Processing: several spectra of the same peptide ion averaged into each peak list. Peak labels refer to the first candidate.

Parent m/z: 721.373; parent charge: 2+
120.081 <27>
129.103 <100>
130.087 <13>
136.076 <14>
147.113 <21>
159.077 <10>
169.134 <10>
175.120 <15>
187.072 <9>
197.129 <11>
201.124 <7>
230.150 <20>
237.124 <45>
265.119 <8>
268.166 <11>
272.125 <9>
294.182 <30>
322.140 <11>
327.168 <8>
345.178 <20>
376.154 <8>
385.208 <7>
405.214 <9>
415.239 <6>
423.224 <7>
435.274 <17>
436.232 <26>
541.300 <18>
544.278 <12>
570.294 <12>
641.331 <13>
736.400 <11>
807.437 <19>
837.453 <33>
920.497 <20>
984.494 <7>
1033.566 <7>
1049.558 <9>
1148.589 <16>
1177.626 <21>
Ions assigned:
  147.11 y(1) +K
  294.18 y(2) +F
  423.22 y(3) +E
  570.29 y(4) +F
  641.33 y(5) +A
  837.45 y(7) +PV
  984.49 y(8) +M[Oxidation]
  230.15 b(2) +TK
  345.18 b(3) +D
  129.10 y(1)-H2O
  130.09 y(1)-NH3
  405.21 y(3)-H2O
  920.50 y(8)-CH4SO
  1033.57 y(9)-CH4SO
  1148.59 y(10)-CH4SO
  327.17 b(3)-H2O
  541.30 b(5)-CH4SO
  268.17 int PVA
  376.15 int DIM[Oxidation]
  415.24 int PVAF
  544.28 int PVAFE
  120.08 immonium F
Best hit: TKDIM[Oxidation]PVAFEFK
Match confidence: very strong, 99%
Modifications: oxidation on M5
Matched intensity: 62%
Cleavages seen: 9 of 11
Organism: Escherichia coli

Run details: In terms of species, the sample is from Escherichia coli. Precursors were fragmented using HCD.